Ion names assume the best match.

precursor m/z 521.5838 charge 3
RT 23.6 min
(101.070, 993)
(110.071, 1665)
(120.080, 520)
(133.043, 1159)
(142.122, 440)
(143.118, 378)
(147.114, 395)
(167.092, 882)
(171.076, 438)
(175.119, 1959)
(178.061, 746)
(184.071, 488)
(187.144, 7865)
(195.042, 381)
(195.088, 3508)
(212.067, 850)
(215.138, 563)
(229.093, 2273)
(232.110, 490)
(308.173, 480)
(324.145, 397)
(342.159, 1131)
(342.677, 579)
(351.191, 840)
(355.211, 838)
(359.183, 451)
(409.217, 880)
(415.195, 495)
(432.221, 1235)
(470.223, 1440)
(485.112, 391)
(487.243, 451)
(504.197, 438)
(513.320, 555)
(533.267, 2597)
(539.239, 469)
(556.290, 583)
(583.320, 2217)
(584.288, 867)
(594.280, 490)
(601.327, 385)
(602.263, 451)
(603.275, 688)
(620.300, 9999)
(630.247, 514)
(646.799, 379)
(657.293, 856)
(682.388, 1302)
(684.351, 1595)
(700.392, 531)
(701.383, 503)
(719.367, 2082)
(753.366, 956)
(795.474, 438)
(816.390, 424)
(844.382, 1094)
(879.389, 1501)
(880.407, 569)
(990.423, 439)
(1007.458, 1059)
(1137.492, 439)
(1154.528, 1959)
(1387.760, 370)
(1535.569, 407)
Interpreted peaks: {"y1 +R": 175.119, "y3 +QE": 432.221, "y4 +T": 533.267, "y5 +S": 620.300, "y6 +V": 719.367, "y7 +C(cam)": 879.389, "y8 +Q": 1007.458, "y9 +F": 1154.528, "b2 +TI": 215.138, "b4 +GH": 409.217, "b5 +F": 556.290, "b6 +Q": 684.351, "b6^2": 342.677, "b7 +C(cam)": 844.382, "y3-NH3": 415.195, "y5-NH3": 603.275, "y8-NH3": 990.423, "y9-NH3": 1137.492, "a2": 187.144, "int GH-CO": 167.092, "int GH": 195.088, "int IGH": 308.173, "imm Q": 101.070, "imm H": 110.071, "imm F": 120.080, "imm C(cam)": 133.043}
Hits:
  TIGHFQC(cam)VSTQER | near certain
Molecular formula: C65H103N21O22S | Precursor error: -0.7 ppm | Backbone bonds with an ion: 9 of 12 | Order not shown by the fragments: T1-I2, G3-H4, Q11-E12

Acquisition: Recorded for this sample: run type: standard. For these spectra the fragmentation method was HCD. No biological sample was used; the peptides were synthesised.